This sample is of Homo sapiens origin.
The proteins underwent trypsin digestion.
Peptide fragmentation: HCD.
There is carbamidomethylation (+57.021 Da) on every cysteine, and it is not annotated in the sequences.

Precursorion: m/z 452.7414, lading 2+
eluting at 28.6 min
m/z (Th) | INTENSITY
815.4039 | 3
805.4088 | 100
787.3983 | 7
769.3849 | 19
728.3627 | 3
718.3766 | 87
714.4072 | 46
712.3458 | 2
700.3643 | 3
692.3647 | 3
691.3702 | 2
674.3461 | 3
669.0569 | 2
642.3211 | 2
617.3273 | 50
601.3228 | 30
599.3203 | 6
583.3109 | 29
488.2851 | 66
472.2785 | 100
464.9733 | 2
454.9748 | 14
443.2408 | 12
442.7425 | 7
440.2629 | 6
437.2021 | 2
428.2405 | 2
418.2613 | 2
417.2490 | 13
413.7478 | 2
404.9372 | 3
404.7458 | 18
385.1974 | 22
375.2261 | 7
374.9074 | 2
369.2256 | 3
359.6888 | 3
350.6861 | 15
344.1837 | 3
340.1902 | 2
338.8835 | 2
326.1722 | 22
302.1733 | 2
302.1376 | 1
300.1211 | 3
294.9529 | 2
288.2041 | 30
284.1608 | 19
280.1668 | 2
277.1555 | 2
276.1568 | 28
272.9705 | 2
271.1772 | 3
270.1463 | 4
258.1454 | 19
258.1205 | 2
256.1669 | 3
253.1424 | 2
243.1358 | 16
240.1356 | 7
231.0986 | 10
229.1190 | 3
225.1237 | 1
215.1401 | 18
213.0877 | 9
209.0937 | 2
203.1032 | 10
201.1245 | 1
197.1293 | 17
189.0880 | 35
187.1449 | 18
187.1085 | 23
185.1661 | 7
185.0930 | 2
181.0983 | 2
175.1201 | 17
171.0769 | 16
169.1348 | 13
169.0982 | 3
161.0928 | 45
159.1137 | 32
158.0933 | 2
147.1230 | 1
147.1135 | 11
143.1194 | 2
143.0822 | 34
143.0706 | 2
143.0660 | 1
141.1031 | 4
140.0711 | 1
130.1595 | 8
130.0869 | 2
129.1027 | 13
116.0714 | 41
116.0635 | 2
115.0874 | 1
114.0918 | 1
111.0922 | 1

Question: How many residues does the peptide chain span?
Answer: A total of 8 residues.

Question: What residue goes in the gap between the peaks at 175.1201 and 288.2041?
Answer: The residue matching the gap of 113.0840 is leucine or isoleucine (L/I), residue mass 113.0841.

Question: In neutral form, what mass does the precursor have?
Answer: 903.468 Da, i.e. (m/z − 1.00728) × 2.

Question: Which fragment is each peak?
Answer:
175.1201 y1 +R
288.2041 y2 +L
417.2490 y3 +E
488.2851 y4 +A
617.3273 y5 +E
718.3766 y6 +T
359.6888 y6^2
805.4088 y7 +S
187.1085 b2 +VS
158.0933 y1-NH3
271.1772 y2-NH3
599.3203 y5-H2O
700.3643 y6-H2O
350.6861 y6-H2O^2
787.3983 y7-H2O
169.0982 b2-H2O
270.1463 b3-H2O
159.1137 a2
302.1376 internal TEA

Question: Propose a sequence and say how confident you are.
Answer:
1. VSTEAELR [firm]

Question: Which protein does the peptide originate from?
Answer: Synaptonemal complex protein 1 (SYCP1, Q15431), residues 121 to 128.

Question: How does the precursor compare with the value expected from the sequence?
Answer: Computed m/z 452.7404, giving +2.3 ppm error.

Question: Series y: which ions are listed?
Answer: y1, y2, y3, y4, y5, y6 and y7.

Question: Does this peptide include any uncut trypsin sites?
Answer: None present.